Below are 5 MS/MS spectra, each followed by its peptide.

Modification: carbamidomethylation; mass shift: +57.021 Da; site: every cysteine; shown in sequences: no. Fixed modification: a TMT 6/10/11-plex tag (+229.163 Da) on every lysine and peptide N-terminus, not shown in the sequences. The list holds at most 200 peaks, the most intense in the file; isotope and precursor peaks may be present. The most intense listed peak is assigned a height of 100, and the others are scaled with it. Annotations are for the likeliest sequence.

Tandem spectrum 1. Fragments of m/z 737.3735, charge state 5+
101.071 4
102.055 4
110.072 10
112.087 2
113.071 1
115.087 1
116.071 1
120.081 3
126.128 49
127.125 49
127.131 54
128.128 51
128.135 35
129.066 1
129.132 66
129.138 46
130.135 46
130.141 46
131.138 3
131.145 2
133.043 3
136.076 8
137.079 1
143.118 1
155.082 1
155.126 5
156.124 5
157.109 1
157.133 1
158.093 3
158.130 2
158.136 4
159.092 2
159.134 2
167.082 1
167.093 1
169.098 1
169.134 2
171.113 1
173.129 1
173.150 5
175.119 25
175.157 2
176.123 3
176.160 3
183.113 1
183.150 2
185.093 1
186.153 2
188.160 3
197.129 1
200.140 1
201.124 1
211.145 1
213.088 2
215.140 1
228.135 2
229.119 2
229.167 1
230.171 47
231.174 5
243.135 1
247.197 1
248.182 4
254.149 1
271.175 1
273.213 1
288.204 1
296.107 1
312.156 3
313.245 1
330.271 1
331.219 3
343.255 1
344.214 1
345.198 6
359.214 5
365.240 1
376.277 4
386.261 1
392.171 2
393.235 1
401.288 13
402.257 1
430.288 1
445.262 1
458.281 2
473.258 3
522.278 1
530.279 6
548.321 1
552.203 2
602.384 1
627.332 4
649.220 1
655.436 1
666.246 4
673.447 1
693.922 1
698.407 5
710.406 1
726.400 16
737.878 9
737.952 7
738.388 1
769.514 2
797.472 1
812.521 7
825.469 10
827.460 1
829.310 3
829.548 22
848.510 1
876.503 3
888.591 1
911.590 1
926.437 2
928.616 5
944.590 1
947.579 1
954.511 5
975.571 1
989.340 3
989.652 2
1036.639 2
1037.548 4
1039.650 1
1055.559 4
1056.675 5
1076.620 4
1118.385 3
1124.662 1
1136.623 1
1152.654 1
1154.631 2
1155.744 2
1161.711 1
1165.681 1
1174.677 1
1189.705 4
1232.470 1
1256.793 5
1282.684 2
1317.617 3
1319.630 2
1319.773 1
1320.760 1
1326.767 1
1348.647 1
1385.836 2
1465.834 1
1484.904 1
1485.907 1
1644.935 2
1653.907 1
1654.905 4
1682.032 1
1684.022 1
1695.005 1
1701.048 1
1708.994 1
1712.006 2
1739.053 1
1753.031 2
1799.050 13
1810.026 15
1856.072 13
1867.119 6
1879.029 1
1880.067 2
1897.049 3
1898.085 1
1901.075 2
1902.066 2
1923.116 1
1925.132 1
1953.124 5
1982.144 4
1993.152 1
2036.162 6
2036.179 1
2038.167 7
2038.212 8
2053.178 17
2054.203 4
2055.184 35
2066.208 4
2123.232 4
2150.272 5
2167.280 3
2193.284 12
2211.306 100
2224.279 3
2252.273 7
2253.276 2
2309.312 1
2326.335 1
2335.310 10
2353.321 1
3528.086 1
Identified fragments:
m/z 129.13: reporter ion
m/z 127.13: reporter ion
m/z 128.13: reporter ion
m/z 127.13: reporter ion
m/z 126.13: reporter ion
m/z 230.17: cleaved tag
m/z 130.14: reporter ion
m/z 130.14: reporter ion
m/z 129.14: reporter ion
m/z 128.14: reporter ion
m/z 175.12: y1
m/z 1856.07: b10
m/z 1799.05: b9
m/z 110.07: imm(H)
m/z 2335.31: b15-H2O
m/z 136.08: imm(Y)
m/z 2038.21: a12
m/z 2252.27: b14
m/z 1953.12: b11
m/z 231.17: cleaved tag+i
m/z 2066.21: b12
m/z 1076.62: b5
m/z 2123.23: b13
m/z 102.06: imm(E)
m/z 666.25: y5
m/z 1189.71: b6
m/z 133.04: imm(C(cam))
m/z 131.14: reporter ion
m/z 2224.28: a14
m/z 989.34: y7
m/z 876.50: b3
m/z 1118.39: y8
m/z 829.31: y6
m/z 158.09: y1-NH3
m/z 176.12: y1+i
m/z 552.20: y4
m/z 112.09: imm(R-NH3)
m/z 131.15: reporter ion
m/z 392.17: y3
m/z 2253.28: b14+i
m/z 1684.02: b8
m/z 975.57: b4
m/z 649.22: y5-NH3
m/z 2353.32: b15
m/z 157.11: y1-H2O
m/z 137.08: imm(Y)+i
m/z 1326.77: b7
m/z 1161.71: a6
m/z 947.58: a4
m/z 848.51: a3
m/z 1925.13: a11
ID: CKEVTLHKDGPLGETVLECYNCGCR
Chance of being right: 99%
Mass error: -0.9 ppm
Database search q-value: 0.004
Protein's organism: Homo sapiens

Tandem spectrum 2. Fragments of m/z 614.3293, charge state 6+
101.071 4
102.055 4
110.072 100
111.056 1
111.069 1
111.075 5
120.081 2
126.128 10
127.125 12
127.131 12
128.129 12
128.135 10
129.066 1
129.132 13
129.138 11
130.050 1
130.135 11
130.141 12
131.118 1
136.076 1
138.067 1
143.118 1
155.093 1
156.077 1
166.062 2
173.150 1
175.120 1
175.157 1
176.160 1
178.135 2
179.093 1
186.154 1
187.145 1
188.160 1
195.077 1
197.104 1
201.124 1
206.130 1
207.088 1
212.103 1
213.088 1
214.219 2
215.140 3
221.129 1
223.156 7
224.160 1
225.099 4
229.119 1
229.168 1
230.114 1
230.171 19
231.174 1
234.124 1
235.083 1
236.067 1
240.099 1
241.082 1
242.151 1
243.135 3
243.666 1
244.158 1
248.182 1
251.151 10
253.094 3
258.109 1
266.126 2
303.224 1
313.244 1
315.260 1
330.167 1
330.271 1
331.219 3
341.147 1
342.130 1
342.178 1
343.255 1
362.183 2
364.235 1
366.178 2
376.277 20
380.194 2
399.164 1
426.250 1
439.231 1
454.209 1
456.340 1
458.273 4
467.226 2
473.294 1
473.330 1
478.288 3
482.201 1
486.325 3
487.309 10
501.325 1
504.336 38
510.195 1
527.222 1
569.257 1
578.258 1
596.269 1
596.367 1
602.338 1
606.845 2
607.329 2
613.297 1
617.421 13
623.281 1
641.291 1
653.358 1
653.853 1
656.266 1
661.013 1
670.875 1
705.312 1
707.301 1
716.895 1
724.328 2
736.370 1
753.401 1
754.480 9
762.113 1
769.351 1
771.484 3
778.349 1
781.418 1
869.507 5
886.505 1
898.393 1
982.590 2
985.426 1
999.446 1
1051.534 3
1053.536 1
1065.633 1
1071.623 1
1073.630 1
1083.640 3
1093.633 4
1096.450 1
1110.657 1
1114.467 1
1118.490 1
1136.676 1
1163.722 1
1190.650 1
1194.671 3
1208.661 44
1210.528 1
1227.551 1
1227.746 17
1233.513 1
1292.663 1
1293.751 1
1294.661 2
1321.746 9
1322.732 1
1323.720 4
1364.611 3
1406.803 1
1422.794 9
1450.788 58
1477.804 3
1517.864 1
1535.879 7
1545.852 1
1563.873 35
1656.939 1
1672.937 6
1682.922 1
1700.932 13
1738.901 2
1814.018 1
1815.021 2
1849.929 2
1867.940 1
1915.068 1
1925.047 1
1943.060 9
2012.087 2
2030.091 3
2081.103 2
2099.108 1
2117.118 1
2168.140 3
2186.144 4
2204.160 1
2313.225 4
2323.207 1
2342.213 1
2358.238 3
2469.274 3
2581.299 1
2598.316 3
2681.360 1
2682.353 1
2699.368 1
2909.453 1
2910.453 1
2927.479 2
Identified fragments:
m/z 110.07: imm(H)
m/z 1450.79: b8
m/z 1208.66: b6
m/z 504.34: y2
m/z 1563.87: b9
m/z 376.28: y1
m/z 230.17: cleaved tag
m/z 1700.93: b10
m/z 129.13: reporter ion
m/z 617.42: y3
m/z 130.14: reporter ion
m/z 127.13: reporter ion
m/z 128.13: reporter ion
m/z 127.13: reporter ion
m/z 130.14: reporter ion
m/z 129.14: reporter ion
m/z 126.13: reporter ion
m/z 251.15: LH internal
m/z 128.14: reporter ion
m/z 487.31: y2-NH3
m/z 1321.75: b7
m/z 1422.79: a8
m/z 754.48: y4
m/z 1943.06: b12
m/z 223.16: LH-CO internal
m/z 1535.88: a9
m/z 1672.94: a10
m/z 111.08: imm(H)+i
m/z 869.51: y5
m/z 1323.72: y9-NH3
m/z 1093.63: b5
m/z 225.10: SH internal
m/z 101.07: imm(Q)
m/z 102.06: imm(E)
m/z 2186.14: b15-H2O
m/z 1083.64: y7
m/z 215.14: TL internal
m/z 253.09: DH internal
m/z 2030.09: b13
m/z 478.29: b2
m/z 1477.80: y10
m/z 243.14: IE internal
m/z 2469.27: b17
m/z 486.33: y2-H2O
m/z 331.22: b1
m/z 2598.32: b18
m/z 1194.67: y8-H2O
m/z 607.33: b3
m/z 2927.48: b21
m/z 1738.90: y13
m/z 2012.09: b13-H2O
m/z 982.59: y6
m/z 366.18: LDH internal
m/z 1849.93: y14-H2O
m/z 362.18: ELH-H2O internal
m/z 120.08: imm(F)
m/z 1294.66: y20²⁺
m/z 1815.02: b11+i
m/z 606.85: y8²⁺
m/z 467.23: HLES internal
m/z 266.13: HQ internal
m/z 380.19: ELH internal
m/z 258.11: QE internal
m/z 197.10: SH-CO internal
m/z 231.17: cleaved tag+i
m/z 1065.63: y7-H2O
m/z 2323.21: b16-H2O
m/z 1322.73: y9-H2O
m/z 736.37: b4
m/z 2581.30: b18-NH3
m/z 482.20: SHQE internal
m/z 2681.36: b19-H2O
m/z 187.15: TL-CO internal
m/z 2682.35: b19-H2O+i
m/z 2099.11: b14-H2O
m/z 670.88: y9²⁺
m/z 1545.85: b9-H2O
m/z 473.29: KD internal
m/z 244.16: y2-NH3²⁺
m/z 330.17: LES internal
m/z 1814.02: b11
m/z 240.10: QE-H2O internal
m/z 1293.75: a7
m/z 364.24: LHL internal
m/z 1190.65: b6-H2O
m/z 2117.12: b14
m/z 2204.16: b15
m/z 201.12: DI-CO internal
m/z 602.34: EKD internal
m/z 230.11: QE-CO internal
m/z 2342.21: y18-H2O
m/z 2909.45: b21-H2O
m/z 207.09: SH-H2O internal
m/z 2910.45: b21-H2O+i
m/z 1682.92: b10-H2O
m/z 303.22: a1
m/z 2699.37: b19
m/z 716.90: b8-H2O²⁺
m/z 1915.07: a12
m/z 242.15: IQ internal
m/z 1867.94: y14
m/z 426.25: y5-H2O²⁺
m/z 224.16: LH-CO internal+i
m/z 1925.05: b12-H2O
m/z 661.01: y15³⁺
m/z 229.12: DI internal
m/z 399.16: SSSH internal
ID: TFEEKDIELHLESSSHQETLDHIQK
Chance of being right: 99%
Mass error: +0.5 ppm
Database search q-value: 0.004
Protein's organism: Homo sapiens

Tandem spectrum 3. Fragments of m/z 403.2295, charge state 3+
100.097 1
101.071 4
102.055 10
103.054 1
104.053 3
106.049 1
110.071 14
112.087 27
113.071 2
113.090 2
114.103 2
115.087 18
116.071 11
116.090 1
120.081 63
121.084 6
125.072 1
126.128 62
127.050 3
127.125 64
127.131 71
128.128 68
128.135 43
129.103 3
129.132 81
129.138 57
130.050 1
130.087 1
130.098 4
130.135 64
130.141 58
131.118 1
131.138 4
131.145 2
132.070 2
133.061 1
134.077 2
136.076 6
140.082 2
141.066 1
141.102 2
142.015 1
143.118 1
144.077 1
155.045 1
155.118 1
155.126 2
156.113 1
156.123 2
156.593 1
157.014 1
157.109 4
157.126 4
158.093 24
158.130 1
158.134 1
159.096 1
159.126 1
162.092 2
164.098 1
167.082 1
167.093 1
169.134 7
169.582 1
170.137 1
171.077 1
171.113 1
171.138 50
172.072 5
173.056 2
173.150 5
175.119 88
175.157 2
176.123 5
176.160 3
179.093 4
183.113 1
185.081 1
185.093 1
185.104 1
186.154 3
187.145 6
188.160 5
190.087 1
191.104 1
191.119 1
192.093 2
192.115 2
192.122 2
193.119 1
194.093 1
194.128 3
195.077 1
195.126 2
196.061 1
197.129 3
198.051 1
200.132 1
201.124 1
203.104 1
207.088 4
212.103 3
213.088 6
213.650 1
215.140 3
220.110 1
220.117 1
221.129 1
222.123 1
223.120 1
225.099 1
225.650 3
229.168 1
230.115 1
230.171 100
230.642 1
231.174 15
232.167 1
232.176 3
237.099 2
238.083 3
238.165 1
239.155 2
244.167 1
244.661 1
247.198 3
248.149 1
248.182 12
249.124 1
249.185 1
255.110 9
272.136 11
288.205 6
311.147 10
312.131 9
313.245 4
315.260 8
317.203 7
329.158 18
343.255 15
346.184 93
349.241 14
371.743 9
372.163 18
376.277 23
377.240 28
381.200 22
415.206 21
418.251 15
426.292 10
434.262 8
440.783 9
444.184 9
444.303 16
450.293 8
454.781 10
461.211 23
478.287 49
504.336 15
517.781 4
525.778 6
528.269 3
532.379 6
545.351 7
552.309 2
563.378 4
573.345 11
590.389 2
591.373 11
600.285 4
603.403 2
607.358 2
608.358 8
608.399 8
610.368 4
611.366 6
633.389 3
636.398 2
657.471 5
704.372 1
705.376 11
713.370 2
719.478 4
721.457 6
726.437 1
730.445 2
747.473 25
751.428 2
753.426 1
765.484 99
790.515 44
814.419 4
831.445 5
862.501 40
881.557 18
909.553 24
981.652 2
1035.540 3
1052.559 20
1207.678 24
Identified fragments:
m/z 230.17: cleaved tag
m/z 346.18: y3
m/z 175.12: y1
m/z 129.13: reporter ion
m/z 127.13: reporter ion
m/z 128.13: reporter ion
m/z 130.14: reporter ion
m/z 127.13: reporter ion
m/z 120.08: imm(F)
m/z 126.13: reporter ion
m/z 130.14: reporter ion
m/z 129.14: reporter ion
m/z 478.29: b2
m/z 128.14: reporter ion
m/z 862.50: b5
m/z 377.24: b1
m/z 112.09: imm(R-NH3)
m/z 747.47: b4
m/z 1207.68: parent
m/z 158.09: y1-NH3
m/z 461.21: y4
m/z 329.16: y3-NH3
m/z 231.17: cleaved tag+i
m/z 349.24: a1
m/z 272.14: y2-NH3
m/z 591.37: b3
m/z 444.18: y4-NH3
m/z 450.29: a2
m/z 121.08: imm(F)+i
m/z 831.45: y7
m/z 176.12: y1+i
m/z 600.29: y5-NH3
m/z 814.42: y7-NH3
m/z 719.48: a4
m/z 563.38: a3
m/z 131.14: reporter ion
m/z 157.11: y1-H2O
m/z 232.18: cleaved tag+2i
m/z 131.15: reporter ion
m/z 713.37: y6-NH3
m/z 730.45: b4-NH3
m/z 113.09: imm(R-NH3)+i
m/z 159.10: y1-NH3+i
ID: FTLRDGNR
Chance of being right: 99%
Mass error: -0.4 ppm
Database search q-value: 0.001
Protein's organism: Homo sapiens

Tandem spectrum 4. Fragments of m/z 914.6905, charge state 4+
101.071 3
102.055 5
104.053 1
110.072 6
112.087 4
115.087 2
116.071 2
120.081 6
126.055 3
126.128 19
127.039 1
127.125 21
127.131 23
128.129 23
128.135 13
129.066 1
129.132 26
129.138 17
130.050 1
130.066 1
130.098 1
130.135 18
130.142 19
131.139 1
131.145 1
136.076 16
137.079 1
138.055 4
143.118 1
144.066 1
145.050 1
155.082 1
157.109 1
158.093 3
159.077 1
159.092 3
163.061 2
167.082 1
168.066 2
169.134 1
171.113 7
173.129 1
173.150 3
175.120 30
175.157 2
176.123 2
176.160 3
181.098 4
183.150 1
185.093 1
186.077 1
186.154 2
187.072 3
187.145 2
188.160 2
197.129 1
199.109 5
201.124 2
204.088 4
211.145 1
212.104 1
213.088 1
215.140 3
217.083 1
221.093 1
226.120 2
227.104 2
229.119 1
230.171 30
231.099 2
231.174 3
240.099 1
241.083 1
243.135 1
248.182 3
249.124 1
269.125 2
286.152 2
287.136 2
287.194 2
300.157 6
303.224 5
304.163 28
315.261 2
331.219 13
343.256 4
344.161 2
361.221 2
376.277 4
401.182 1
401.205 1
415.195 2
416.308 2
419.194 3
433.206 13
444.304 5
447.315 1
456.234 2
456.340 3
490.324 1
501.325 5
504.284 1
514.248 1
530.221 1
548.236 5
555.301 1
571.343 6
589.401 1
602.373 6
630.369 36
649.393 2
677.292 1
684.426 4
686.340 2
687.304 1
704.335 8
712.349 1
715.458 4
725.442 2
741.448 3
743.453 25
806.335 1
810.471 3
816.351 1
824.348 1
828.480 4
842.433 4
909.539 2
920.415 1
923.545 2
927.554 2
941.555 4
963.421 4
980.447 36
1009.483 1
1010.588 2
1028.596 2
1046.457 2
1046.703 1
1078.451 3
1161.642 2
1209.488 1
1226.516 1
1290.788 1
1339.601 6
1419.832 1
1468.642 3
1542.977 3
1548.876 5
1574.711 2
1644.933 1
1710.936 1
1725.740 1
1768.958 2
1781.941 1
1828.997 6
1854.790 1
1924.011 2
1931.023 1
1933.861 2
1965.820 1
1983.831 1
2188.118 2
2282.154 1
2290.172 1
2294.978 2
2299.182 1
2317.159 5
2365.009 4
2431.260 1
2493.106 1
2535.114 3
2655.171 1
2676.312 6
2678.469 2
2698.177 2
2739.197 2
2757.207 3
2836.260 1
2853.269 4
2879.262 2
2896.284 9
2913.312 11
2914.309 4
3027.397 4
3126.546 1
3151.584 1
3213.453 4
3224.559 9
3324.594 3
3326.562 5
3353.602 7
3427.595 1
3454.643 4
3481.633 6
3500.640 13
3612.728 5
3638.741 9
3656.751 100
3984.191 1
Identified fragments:
m/z 630.37: b4
m/z 980.45: y7
m/z 230.17: cleaved tag
m/z 175.12: y1
m/z 304.16: y2
m/z 129.13: reporter ion
m/z 743.45: b5
m/z 128.13: reporter ion
m/z 127.13: reporter ion
m/z 127.13: reporter ion
m/z 126.13: reporter ion
m/z 130.14: reporter ion
m/z 130.14: reporter ion
m/z 129.14: reporter ion
m/z 136.08: imm(Y)
m/z 433.21: y3
m/z 128.14: reporter ion
m/z 331.22: b1
m/z 2913.31: y24
m/z 2896.28: y24-NH3
m/z 704.34: y5
m/z 171.11: LG internal
m/z 120.08: imm(F)
m/z 2676.31: b22
m/z 1339.60: y10
m/z 602.37: a4
m/z 3481.63: b28
m/z 300.16: LGE internal
m/z 102.06: imm(E)
m/z 444.30: b2
m/z 199.11: PT internal
m/z 501.33: b3
m/z 303.22: a1
m/z 2317.16: b19
m/z 548.24: y4
m/z 112.09: imm(R-NH3)
m/z 2914.31: y24+i
m/z 715.46: a5
m/z 941.56: b7
m/z 181.10: PT-H2O internal
m/z 963.42: y7-NH3
m/z 2365.01: y19-NH3
m/z 2535.11: y21-NH3
m/z 1078.45: y8-NH3
m/z 187.07: GE internal
m/z 231.17: cleaved tag+i
m/z 158.09: y1-NH3
m/z 1468.64: y11
m/z 419.19: PTYG internal
m/z 215.14: EI-CO internal
m/z 101.07: imm(Q)
m/z 2698.18: y22-NH3
m/z 1161.64: b9
m/z 725.44: b5-H2O
m/z 415.20: y3-H2O
m/z 2188.12: b18
m/z 416.31: a2
m/z 176.12: y1+i
m/z 286.15: y2-H2O
m/z 344.16: y5-NH3²⁺
m/z 287.14: y2-NH3
m/z 923.55: b7-H2O
m/z 1209.49: y9-NH3
m/z 1931.02: b16
m/z 104.05: imm(M)
m/z 211.15: IP internal
m/z 1983.83: y15
m/z 183.15: IP-CO internal
m/z 530.22: y4-H2O
m/z 816.35: y6-NH3
m/z 137.08: imm(Y)+i
m/z 131.14: reporter ion
m/z 243.14: EI internal
m/z 1854.79: y14
m/z 159.08: GE-CO internal
m/z 401.18: ERD internal
m/z 157.11: y1-H2O
m/z 221.09: YG internal
m/z 1226.52: y9
m/z 1965.82: y15-H2O
m/z 129.07: AG internal
m/z 143.12: LG-CO internal
m/z 1725.74: y13
m/z 687.30: y5-NH3
m/z 131.15: reporter ion
ID: TLGEIPTYGLAGNREEQEELMDFERDEER
Chance of being right: 99%
Mass error: +0.5 ppm
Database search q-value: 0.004
Protein's organism: Homo sapiens

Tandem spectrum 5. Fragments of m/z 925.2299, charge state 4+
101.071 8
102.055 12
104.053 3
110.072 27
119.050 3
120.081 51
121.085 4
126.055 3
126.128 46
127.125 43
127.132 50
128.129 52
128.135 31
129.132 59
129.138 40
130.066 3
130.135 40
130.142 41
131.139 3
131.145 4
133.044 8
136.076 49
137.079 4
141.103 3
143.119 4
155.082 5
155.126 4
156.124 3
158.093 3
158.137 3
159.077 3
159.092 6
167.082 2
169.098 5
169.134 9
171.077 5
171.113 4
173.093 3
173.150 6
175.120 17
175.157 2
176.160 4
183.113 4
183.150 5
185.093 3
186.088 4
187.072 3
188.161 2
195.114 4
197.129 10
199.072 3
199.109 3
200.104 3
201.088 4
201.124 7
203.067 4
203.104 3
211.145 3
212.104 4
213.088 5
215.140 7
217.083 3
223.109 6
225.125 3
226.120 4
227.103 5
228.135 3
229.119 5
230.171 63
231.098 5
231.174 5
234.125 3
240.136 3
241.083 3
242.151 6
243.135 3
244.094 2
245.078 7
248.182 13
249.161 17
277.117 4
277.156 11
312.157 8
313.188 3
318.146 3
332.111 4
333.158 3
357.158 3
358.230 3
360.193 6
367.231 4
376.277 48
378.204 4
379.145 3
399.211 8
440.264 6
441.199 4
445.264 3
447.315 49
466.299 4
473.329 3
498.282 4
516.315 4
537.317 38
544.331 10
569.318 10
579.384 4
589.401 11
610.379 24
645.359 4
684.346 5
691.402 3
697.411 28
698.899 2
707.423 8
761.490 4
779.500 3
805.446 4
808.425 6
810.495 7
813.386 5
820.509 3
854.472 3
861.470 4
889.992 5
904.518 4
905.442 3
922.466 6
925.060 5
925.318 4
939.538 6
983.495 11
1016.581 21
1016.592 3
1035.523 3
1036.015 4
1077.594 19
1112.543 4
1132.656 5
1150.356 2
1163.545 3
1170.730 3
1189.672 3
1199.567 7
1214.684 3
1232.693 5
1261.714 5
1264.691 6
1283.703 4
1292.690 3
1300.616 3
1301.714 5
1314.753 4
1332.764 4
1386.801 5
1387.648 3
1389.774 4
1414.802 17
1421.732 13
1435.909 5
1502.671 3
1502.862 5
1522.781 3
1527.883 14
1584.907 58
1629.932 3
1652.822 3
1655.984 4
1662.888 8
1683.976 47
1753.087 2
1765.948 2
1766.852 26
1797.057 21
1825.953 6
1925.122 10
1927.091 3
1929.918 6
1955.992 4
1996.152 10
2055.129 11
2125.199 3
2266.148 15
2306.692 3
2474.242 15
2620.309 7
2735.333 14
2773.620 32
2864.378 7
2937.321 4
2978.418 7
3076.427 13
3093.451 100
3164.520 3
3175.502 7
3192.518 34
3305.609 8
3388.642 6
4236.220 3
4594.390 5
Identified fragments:
m/z 230.17: cleaved tag
m/z 129.13: reporter ion
m/z 1584.91: b11
m/z 128.13: reporter ion
m/z 127.13: reporter ion
m/z 1683.98: b12
m/z 126.13: reporter ion
m/z 127.13: reporter ion
m/z 130.14: reporter ion
m/z 129.14: reporter ion
m/z 130.14: reporter ion
m/z 128.14: reporter ion
m/z 110.07: imm(H)
m/z 1797.06: b13
m/z 1016.58: b5
m/z 1414.80: b9
m/z 175.12: y1
m/z 1527.88: b10
m/z 102.06: imm(E)
m/z 983.50: y9
m/z 569.32: y5
m/z 1996.15: b15
m/z 1925.12: b14
m/z 544.33: DAK internal
m/z 101.07: imm(Q)
m/z 399.21: y3
m/z 1199.57: y11
m/z 1301.71: b8
m/z 813.39: y7
m/z 231.17: cleaved tag+i
m/z 1386.80: a9
m/z 684.35: y6
m/z 498.28: y4
m/z 1283.70: b8-H2O
m/z 1655.98: a12
m/z 131.15: reporter ion
m/z 1112.54: y10
m/z 1387.65: y13
m/z 1300.62: y12
m/z 313.19: LQA internal
m/z 1502.67: y14
m/z 131.14: reporter ion
m/z 1214.68: b7
m/z 358.23: b1
m/z 445.26: a2
m/z 2125.20: b16
m/z 158.09: y1-NH3
m/z 698.90: b9-H2O²⁺
ID: QDAKDPTSLLGVLQAEADSTSEGLEDAVHSR
Chance of being right: 99%
Mass error: +1.5 ppm
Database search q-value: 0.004
Protein's organism: Homo sapiens

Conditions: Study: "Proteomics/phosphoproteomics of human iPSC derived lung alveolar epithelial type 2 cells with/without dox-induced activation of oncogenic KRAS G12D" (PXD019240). The analysed material came from Homo sapiens. Protein digestion was performed with trypsin. Instrument used: Q Exactive HF-X. The software merged each recognised isotope cluster into one peak at charge 1.